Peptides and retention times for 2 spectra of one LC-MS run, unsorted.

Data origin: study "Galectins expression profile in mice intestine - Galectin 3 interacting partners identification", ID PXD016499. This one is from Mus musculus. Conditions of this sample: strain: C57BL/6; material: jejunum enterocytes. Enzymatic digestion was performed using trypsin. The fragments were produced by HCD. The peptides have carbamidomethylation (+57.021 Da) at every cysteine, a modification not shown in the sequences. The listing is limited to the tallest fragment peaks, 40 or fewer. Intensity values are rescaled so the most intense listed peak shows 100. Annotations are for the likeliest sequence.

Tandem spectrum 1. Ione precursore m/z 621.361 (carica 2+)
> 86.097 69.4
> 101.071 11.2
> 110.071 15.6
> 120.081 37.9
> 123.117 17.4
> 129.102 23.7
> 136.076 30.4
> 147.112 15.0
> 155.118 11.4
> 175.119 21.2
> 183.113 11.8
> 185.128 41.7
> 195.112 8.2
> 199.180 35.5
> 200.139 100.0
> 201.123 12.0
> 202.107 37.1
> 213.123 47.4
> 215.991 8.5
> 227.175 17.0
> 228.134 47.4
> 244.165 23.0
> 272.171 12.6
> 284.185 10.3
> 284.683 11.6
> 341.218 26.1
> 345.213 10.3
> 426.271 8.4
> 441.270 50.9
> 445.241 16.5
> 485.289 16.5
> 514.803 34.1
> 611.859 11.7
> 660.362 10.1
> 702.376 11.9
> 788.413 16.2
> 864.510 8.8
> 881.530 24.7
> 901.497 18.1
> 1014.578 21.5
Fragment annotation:
  147.112 y1
  244.165 y2
  345.213 y3
  660.362 y6
  788.413 y7
  901.497 y8
  1014.578 y9
  228.134 b2
  341.218 b3
  129.102 y1-H2O
  441.270 y4-NH3
  200.139 a2
  199.180 internal-IL-CO
  227.175 internal-IL
  86.097 imm(L/I)
  101.071 imm(Q)
Rank 1: NILIQSDLTPK - 0.99
RT (min): 59.2

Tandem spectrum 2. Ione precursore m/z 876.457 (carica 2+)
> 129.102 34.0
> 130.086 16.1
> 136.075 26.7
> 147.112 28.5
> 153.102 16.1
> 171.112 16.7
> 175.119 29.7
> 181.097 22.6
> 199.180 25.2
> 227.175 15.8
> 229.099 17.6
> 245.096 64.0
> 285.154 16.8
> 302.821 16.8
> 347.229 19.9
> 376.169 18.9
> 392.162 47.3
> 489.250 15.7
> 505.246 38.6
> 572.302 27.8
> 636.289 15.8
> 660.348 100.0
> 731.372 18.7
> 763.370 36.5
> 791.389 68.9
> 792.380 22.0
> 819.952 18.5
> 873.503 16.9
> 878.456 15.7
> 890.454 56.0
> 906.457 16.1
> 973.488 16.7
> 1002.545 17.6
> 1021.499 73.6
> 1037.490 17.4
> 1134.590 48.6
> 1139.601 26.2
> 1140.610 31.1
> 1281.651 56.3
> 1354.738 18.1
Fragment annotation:
  175.119 y1
  660.348 y6
  791.389 y7
  890.454 y8
  1021.499 y9
  1134.590 y10
  1281.651 y11
  763.370 y13 2+
  227.175 b2
  489.250 y4-NH3
  731.372 y13-CH4SO 2+
  199.180 a2
  229.099 internal-MP
  245.096 internal-PM[Oxidation]
  392.162 internal-PM[Oxidation]F
  505.246 internal-LPM[Oxidation]F
  636.289 internal-PM[Oxidation]FLM
Rank 1: LLPM[Oxidation]FLMVMPGMISR - 0.99
RT (min): 102.8